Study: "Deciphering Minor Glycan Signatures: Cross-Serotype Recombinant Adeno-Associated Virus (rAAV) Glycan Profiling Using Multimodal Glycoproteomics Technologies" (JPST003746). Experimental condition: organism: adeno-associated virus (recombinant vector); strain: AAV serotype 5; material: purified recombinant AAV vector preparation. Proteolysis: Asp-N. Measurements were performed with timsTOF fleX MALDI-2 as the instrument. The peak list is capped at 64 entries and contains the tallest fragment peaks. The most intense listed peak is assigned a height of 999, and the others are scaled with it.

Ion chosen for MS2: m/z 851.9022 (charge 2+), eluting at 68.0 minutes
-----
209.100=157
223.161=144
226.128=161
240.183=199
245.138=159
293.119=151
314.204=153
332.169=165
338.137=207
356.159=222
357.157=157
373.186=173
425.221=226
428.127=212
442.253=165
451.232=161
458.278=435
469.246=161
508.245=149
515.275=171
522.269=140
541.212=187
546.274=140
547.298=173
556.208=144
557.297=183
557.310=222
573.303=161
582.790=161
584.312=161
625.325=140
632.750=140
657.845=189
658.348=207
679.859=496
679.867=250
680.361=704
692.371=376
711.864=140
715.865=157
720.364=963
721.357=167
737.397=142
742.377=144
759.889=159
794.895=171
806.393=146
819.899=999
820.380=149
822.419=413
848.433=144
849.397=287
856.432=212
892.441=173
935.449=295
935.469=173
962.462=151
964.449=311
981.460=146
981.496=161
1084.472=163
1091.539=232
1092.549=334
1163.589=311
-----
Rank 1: DRTIAYENKALM[+15.9949]LC[+45.9877]
Confidence in the match: 70%
Other possibilities: anything else 30%
Precursor neutral mass: 1701.790 Da
Ions assigned: b3-NH3 (356.159), b3 (373.186), y3 (428.127), b4-NH3 (469.246), y4 (541.212), b9++ (546.274), b5 (557.310), a6 (692.371), b12++ (711.864), b6 (720.364), b13-NH3++ (759.889), precursor-CH4SO++ (819.899), b7 (849.397), b9 (1091.539)